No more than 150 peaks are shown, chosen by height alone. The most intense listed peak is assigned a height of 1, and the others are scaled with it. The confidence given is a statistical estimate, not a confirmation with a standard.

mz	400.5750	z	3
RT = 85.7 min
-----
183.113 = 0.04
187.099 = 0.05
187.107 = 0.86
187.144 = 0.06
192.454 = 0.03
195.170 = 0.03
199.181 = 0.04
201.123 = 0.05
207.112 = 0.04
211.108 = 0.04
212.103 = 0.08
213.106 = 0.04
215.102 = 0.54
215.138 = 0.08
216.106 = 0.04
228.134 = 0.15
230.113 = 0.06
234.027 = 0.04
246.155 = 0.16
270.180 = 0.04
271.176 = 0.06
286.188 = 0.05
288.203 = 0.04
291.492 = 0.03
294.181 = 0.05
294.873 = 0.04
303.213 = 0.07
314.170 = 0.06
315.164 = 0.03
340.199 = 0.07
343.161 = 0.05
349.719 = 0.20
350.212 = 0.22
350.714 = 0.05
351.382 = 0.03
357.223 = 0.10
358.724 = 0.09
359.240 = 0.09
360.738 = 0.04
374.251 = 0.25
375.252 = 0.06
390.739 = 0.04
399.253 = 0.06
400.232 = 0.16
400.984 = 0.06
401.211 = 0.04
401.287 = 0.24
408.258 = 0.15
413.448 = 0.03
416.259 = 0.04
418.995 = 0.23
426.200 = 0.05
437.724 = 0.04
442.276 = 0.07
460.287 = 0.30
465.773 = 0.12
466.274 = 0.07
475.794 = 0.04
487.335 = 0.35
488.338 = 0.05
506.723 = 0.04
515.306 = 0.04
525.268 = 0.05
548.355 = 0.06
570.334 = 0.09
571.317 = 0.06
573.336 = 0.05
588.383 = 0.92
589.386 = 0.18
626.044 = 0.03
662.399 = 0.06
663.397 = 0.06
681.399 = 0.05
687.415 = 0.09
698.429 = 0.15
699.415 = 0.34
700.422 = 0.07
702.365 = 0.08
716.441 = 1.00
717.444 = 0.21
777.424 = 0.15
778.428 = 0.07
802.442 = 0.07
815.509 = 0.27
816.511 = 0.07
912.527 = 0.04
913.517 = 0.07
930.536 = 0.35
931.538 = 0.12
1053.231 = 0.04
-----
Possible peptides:
#1 GIVDVQTIARK - firm, 99%
PTMs: none | Calculated monoisotopic mass: 1198.7034 Da | Share of listed intensity explained: 69% | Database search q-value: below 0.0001 | Species: Chlorobaculum tepidum | Observed mass: 1198.703 Da | Residues the ladder does not order: G1-I2, R10-K11
Marked peaks: y2 = 303.21, y3 = 374.25, y4 = 487.34, y5 = 588.38, y6 = 716.44, y6^2+ = 358.72, y7 = 815.51, y7^2+ = 408.26, y8 = 930.54, y8^2+ = 465.77, y9^2+ = 515.31, b3 = 270.18, y2-NH3 = 286.19, y3-NH3 = 357.22, y6-H2O = 698.43, y6-NH3 = 699.42, y6-H2O^2+ = 349.72, y6-NH3^2+ = 350.21, y8-H2O = 912.53, y8-NH3 = 913.52, internal-VD-CO = 187.11, internal-TI-CO = 187.14, internal-QT-H2O = 212.10, internal-VD = 215.10, internal-TI = 215.14, internal-VQ = 228.13, internal-QT = 230.11, internal-VDV = 314.17, internal-DVQ = 343.16, internal-TIAR = 442.28, internal-VD iso1 = 216.11, y6-NH3^2+ iso1 = 350.71, y3 iso1 = 375.25, y8^2+ iso1 = 466.27, y4 iso1 = 488.34, y5 iso1 = 589.39, y6-NH3 iso1 = 700.42, y6 iso1 = 717.44, y7 iso1 = 816.51, y8 iso1 = 931.54

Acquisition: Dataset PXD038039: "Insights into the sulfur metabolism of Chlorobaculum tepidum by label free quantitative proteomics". The analysed material came from Chlorobaculum tepidum TLS. Experimental condition: material: whole cell lysate; time: 40 hours post incubation. Cleavage enzyme: trypsin. Fragmentation was carried out by HCD.